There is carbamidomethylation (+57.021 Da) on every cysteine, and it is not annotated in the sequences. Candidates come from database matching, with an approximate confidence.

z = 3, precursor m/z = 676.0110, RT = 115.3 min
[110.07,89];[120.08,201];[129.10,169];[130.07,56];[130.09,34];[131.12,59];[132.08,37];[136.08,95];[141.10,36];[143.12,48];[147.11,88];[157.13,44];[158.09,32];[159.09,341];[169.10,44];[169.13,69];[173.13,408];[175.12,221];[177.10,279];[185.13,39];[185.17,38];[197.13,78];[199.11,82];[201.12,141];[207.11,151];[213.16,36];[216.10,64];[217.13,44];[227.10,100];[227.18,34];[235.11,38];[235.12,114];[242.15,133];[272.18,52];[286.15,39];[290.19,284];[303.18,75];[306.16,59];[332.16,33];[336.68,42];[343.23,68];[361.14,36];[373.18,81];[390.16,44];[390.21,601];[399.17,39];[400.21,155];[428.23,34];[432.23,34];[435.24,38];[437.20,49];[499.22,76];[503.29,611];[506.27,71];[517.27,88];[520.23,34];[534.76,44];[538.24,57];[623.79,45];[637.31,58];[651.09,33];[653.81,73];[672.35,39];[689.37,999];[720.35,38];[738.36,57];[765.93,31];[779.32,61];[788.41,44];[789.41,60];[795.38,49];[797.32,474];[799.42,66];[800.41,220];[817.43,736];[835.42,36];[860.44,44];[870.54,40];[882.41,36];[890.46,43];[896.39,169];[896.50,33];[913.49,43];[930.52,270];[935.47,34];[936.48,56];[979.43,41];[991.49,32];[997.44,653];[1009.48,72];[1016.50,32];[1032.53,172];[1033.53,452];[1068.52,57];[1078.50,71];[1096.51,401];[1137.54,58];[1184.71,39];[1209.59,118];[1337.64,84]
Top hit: SIPHAMTGSDVLQWISQR, 99%
Molecular formula: C88H140N26O27S | Monoisotopic mass: 2025.0102 Da | Error: +0.5 ppm | Matched intensity: 62% | Species: Bos taurus | Neutral mass: 2025.011 Da | Peptide ends: one end was not made by the enzyme | Order taken from the database: S1-I2, P3-H4
Assignments: 110.07 (H immonium); 158.09 (y1-NH3+); 159.09 (W immonium); 173.13 (a2+); 175.12 (y1+); 185.17 (internal VL-CO); 201.12 (b2+); 213.16 (internal VL); 216.10 (internal SQ); 235.12 (internal PH); 242.15 (internal LQ); 286.15 (y2-NH3+); 303.18 (y2+); 306.16 (internal PHA); 336.68 (y5-NH3++); 361.14 (internal TGSD); 373.18 (y3-NH3+); 390.21 (y3+); 400.21 (y6-H2O++); 428.23 (internal LQW); 435.24 (b4+); 437.20 (internal PHAM); 499.22 (b10++); 503.29 (y4+); 506.27 (b5+); 538.24 (internal PHAMT); 637.31 (b6+); 672.35 (y5-NH3+); 689.37 (y5+); 720.35 (b7-H2O+); 738.36 (b7+); 795.38 (b8+); 799.42 (y6-H2O+); 800.41 (y6-NH3+); 817.43 (y6+); 882.41 (b9+); 913.49 (y7-NH3+); 930.52 (y7+); 979.43 (b10-H2O+); 997.44 (b10+); 1068.52 (a11+); 1078.50 (b11-H2O+); 1096.51 (b11+); 1209.59 (b12+); 1337.64 (b13+)

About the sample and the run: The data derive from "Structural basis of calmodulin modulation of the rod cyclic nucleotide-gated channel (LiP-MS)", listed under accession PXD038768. In terms of species, the sample is from Bos taurus. Sample details: material: rod outer segment membranes. Digestion enzyme: trypsin. How were the spectra acquired? On Orbitrap Exploris 480, using HCD.